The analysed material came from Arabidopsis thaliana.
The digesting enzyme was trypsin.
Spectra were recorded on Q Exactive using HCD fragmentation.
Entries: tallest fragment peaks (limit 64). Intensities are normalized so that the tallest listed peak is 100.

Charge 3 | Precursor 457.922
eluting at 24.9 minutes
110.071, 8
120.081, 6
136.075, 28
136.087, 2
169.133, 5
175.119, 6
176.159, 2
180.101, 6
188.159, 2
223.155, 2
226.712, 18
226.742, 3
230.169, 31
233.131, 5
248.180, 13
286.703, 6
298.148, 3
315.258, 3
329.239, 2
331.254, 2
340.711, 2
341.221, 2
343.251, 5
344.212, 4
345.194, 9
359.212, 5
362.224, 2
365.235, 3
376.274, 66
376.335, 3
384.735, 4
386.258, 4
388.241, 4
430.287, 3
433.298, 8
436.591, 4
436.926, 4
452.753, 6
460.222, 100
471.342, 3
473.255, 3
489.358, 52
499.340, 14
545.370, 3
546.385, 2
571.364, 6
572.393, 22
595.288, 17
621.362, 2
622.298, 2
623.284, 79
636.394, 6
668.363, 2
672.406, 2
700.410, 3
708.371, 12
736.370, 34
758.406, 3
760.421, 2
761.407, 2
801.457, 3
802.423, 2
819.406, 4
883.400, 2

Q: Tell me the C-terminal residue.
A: K = lysine.

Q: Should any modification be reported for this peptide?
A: Yes, the following: a TMT 6/10/11-plex tag on the N-terminus, oxidation on M5 and a TMT 6/10/11-plex tag on K7.

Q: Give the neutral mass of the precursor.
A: 1370.744 Da, which is the difference m/z − 1.00728 multiplied by 3.

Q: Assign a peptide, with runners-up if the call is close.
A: (tmt)-DDYLM(ox)IK(tmt) (prob. 0.99)

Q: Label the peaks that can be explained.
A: 376.27 y1, 489.36 y2, 636.39 y3, 345.19 b1, 460.22 b2, 623.28 b3, 736.37 b4, 883.40 b5, 471.34 y2-H2O, 572.39 y3-CH4SO, 819.41 b5-CH4SO, 595.29 a3, 708.37 a4, 436.59 prec-CH4SO^3+, 136.08 imm. Y, 230.17 tag ion, 436.93 prec-CH4SO^3+ 13C

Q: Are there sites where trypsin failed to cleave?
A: None were missed.

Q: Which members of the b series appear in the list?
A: b1, b2, b3, b4 and b5.

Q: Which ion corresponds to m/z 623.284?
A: m/z 623.284 is due to b3, that is, the first 3 residues (DDY), charge 1+.